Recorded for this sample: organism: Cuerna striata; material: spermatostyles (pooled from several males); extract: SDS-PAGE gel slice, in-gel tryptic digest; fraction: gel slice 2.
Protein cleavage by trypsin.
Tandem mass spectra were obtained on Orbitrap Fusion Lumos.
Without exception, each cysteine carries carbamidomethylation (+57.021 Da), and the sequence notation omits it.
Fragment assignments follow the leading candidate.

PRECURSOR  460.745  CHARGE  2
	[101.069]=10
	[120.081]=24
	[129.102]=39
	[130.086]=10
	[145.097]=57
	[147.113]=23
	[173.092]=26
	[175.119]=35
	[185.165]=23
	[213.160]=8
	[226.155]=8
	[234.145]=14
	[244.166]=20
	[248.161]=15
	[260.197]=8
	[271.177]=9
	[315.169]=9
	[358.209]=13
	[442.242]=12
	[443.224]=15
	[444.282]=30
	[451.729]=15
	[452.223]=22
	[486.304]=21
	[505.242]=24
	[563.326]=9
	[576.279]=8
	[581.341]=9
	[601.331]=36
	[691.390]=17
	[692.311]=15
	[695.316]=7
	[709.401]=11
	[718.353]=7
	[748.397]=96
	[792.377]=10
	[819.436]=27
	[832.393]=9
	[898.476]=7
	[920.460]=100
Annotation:
m/z 120.081: F immonium
m/z 129.102: y1-H2O
m/z 130.086: y1-NH3
m/z 145.097: a2
m/z 147.113: y1
m/z 173.092: b2
m/z 226.155: y2-H2O
m/z 244.166: y2
m/z 358.209: y3
m/z 486.304: y4
m/z 505.242: internal FDKN
m/z 601.331: y5
m/z 748.397: y6
m/z 819.436: y7
Rank 1: TAFDKNPK
How sure: secure, 99%
Mods: none | Molecular formula: C41H65N11O13 | Matched intensity: 49% | Observed mass: 919.475 Da